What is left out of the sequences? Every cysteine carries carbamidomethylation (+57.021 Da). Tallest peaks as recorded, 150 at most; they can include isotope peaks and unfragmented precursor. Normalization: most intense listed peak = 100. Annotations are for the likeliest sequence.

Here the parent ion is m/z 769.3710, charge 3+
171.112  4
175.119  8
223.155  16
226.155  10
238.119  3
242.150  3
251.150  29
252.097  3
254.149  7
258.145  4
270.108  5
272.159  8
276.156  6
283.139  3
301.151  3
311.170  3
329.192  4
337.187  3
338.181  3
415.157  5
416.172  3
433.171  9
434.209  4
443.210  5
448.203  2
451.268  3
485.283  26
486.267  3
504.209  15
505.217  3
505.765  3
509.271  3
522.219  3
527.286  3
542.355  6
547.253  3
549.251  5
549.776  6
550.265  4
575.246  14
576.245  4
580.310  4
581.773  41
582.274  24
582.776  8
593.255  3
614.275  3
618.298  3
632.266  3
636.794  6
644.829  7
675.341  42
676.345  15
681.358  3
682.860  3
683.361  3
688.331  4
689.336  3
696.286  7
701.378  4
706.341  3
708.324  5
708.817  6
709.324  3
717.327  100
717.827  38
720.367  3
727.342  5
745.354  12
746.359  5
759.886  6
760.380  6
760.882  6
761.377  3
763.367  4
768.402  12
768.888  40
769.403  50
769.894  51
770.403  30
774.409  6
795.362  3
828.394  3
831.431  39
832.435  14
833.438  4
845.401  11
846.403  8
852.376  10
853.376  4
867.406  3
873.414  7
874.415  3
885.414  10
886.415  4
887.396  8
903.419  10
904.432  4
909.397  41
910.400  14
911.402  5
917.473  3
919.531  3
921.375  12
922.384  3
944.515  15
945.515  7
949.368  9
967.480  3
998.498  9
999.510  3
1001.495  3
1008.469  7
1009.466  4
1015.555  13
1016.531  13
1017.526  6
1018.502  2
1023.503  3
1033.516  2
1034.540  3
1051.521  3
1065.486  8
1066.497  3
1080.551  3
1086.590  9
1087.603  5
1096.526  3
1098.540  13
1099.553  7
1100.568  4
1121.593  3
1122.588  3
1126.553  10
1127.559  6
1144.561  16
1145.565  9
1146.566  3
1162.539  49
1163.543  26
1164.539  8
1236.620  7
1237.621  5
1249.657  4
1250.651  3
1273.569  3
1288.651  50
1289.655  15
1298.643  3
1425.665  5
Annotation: {"171.112": "b2", "254.149": "b3-H2O", "258.145": "y2-H2O", "272.159": "b3", "276.156": "y2", "283.139": "int(QPG)", "311.170": "int(PGVG)", "448.203": "y4", "509.271": "b6-H2O", "527.286": "b6", "549.251": "y5", "549.776": "y12-CH4SO^2", "575.246": "int(PSAAM(ox)T)", "576.245": "int(PSAAM(ox)T)+i", "580.310": "b7-H2O", "581.773": "y12^2", "582.274": "y12^2+i", "582.776": "y12^2+2i", "636.794": "y13-H2O^2", "681.358": "b8-CH4SO", "696.286": "y6", "727.342": "b8-H2O", "745.354": "b8", "746.359": "b8+i", "763.367": "p-H2O^3", "795.362": "y7", "828.394": "b9-H2O", "845.401": "y9-CH4SO", "846.403": "y9-CH4SO+i", "852.376": "y8", "853.376": "y8+i", "885.414": "b10-H2O", "886.415": "b10-H2O+i", "903.419": "b10", "909.397": "y9", "910.400": "y9+i", "911.402": "y9+2i", "998.498": "b11-H2O", "999.510": "b11-H2O+i", "1001.495": "y11-CH4SO", "1008.469": "y10", "1009.466": "y10+i", "1065.486": "y11", "1066.497": "y11+i", "1098.540": "y12-CH4SO", "1099.553": "y12-CH4SO+i", "1126.553": "b12-H2O", "1127.559": "b12-H2O+i", "1144.561": "b12", "1145.565": "b12+i", "1146.566": "b12+2i", "1162.539": "y12", "1163.543": "y12+i", "1164.539": "y12+2i", "1273.569": "y13-NH3", "1298.643": "b14"}
Top candidate: LGTPSAAM(ox)TGIQPGVGGVM(ox)TGDEK 0.99
Modifications: oxidation on M8 and oxidation on M19
Formula: C95H160N26O36S2
Theoretical neutral mass: 2305.0930 Da
Mass error: -0.8 ppm
Share of listed intensity explained: 35%
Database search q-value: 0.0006

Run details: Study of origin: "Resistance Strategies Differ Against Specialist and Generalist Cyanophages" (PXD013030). The sample: organism: Synechococcus; treatment: uninfected. Digestion protease: trypsin. Spectra from Q Exactive, fragmentation method HCD.